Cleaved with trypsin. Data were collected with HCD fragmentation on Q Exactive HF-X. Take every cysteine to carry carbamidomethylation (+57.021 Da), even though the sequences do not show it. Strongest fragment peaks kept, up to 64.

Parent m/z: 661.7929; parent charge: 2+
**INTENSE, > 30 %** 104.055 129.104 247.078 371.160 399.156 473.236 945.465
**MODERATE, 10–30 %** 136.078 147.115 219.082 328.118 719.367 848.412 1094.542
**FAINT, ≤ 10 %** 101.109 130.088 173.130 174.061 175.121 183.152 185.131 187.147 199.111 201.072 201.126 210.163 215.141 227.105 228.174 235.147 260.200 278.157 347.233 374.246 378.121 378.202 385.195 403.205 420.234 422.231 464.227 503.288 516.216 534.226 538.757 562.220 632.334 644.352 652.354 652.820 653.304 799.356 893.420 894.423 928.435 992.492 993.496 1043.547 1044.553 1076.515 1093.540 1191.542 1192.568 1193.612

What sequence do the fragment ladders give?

The precursor appears at m/z 661.7929 with charge 2+; its neutral mass is 1321.571 Da.

y fragments, read from the C-terminus, starting with one water and one proton (19.018):
y1 147.115: +128.097 = K
y2 260.200: +113.085 = L/I
y3 374.246: +114.046 = N
y4 503.288: +129.042 = E
y5 632.334: +129.046 = E
y6 719.367: +87.033 = S
y7 848.412: +129.045 = E
y8 945.465: +97.053 = P
y9 1076.515: +131.050 = M
y10 1191.542: +115.027 = D
What remains between the final y ion and the whole peptide (MH+)? 131.04 = M

b series from the N-terminal end, starting value H+ (1.007):
b2 247.078: +246.071 = possibly D + M
b3 378.121: +131.043 = M

The match is the peptide MDMPESEENLK. Its calculated mass is 1321.553 Da. The masses do not tell L from I, so that choice is not read from the ladders.

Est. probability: 99%
Peak labels: 147.115 is y1 +K, 260.200 is y2 +L, 374.246 is y3 +N, 503.288 is y4 +E, 632.334 is y5 +E, 719.367 is y6 +S, 848.412 is y7 +E, 945.465 is y8 +P, 473.236 is y8++, 1076.515 is y9 +M, 538.757 is y9++, 1191.542 is y10 +D, 247.078 is b2 +MD, 378.121 is b3 +M, 129.104 is y1-H2O, 130.088 is y1-NH3, 928.435 is y8-NH3, 464.227 is y8-H2O++, 219.082 is a2, 199.111 is int. PE-CO, 227.105 is int. PE, 101.109 is imm(K), 104.055 is imm(M)